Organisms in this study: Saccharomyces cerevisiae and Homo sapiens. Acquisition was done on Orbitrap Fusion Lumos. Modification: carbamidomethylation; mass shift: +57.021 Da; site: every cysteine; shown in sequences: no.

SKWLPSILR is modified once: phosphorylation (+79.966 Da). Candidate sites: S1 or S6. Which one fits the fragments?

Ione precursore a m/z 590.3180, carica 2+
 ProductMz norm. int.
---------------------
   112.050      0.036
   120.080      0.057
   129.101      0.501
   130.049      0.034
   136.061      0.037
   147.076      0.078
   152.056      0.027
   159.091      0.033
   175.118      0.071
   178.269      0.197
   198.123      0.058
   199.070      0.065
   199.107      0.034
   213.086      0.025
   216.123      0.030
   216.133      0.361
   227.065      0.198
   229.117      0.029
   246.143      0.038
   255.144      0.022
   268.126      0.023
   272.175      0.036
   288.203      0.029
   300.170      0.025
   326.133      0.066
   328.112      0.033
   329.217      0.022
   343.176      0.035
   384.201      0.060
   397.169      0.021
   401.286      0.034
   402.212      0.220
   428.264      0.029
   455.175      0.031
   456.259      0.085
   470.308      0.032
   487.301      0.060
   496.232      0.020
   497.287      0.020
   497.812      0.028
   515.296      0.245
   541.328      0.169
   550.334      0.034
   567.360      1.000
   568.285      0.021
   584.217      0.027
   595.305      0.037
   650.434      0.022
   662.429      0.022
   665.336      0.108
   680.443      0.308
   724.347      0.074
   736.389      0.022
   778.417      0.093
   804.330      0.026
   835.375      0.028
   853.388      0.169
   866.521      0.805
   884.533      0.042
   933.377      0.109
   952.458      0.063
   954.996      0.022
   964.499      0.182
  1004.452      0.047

The modified site is S6, giving SKWLPS[+79.9663]ILR. The site that agrees with b2 at 216.133, b3 at 402.212 and b4 at 515.296 is S6 and not S1.

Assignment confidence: almost certain
Peak labels:
m/z 175.12: y1 +R
m/z 288.20: y2 +L
m/z 401.29: y3 +I
m/z 568.29: y4 +S[+79.9663]
m/z 665.34: y5 +P
m/z 778.42: y6 +L
m/z 964.50: y7 +W
m/z 216.13: b2 +SK
m/z 402.21: b3 +W
m/z 515.30: b4 +L
m/z 470.31: y4-H3PO4
m/z 567.36: y5-H3PO4
m/z 680.44: y6-H3PO4
m/z 866.52: y7-H3PO4
m/z 497.81: y8-H3PO4^2+
m/z 198.12: b2-H2O
m/z 199.11: b2-NH3
m/z 384.20: b3-H2O
m/z 497.29: b4-H2O
m/z 487.30: a4
m/z 541.33: p-H3PO4^2+
m/z 272.18: int(WL-CO)
m/z 300.17: int(WL)
m/z 428.26: int(KWL)
m/z 159.09: immonium W